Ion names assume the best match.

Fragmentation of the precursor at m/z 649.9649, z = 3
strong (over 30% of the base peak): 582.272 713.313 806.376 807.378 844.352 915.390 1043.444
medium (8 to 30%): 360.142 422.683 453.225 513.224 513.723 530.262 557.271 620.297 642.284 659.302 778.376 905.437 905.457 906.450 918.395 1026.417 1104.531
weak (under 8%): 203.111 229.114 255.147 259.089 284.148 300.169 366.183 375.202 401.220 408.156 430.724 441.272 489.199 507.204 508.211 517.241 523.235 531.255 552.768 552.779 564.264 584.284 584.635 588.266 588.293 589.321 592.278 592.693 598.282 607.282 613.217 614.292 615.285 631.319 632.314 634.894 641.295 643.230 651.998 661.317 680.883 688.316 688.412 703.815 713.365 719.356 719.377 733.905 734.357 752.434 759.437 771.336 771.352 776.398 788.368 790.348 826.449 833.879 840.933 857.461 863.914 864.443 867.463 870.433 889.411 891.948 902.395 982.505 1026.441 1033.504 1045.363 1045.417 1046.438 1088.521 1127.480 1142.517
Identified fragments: 453.225 y3; 582.272 y4; 713.313 y5; 844.352 y6; 422.683 y6(2+); 915.390 y7; 1043.444 y8; 1142.517 y9; 300.169 b2; 401.220 b3; 530.262 b4; 659.302 b5; 806.376 b6; 905.437 b7; 1033.504 b8; 1104.531 b9; 564.264 y4-H2O; 1026.417 y8-NH3; 513.224 y8-H2O(2+); 513.723 y8-NH3(2+); 641.295 b5-H2O; 788.368 b6-H2O; 778.376 a6; 360.142 int(TEE); 375.202 int(FVQ); 408.156 int(MEF); 807.378 b6 M+1
Best match: WLTEEFVQAMMEFMR
P(correct): 0.99
Formula: C88H130N20O24S3
Precursor mass error: -0.0 ppm
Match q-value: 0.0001
Precursor neutral mass: 1946.873 Da

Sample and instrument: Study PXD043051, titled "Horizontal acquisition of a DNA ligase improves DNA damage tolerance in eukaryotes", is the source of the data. Sample origin: Adineta vaga. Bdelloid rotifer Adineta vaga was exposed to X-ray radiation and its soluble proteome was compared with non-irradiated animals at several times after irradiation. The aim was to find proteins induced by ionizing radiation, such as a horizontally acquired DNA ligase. The sample: material: whole animal soluble protein extract. The sample was digested using trypsin. The instrument in this experiment was timsTOF Pro.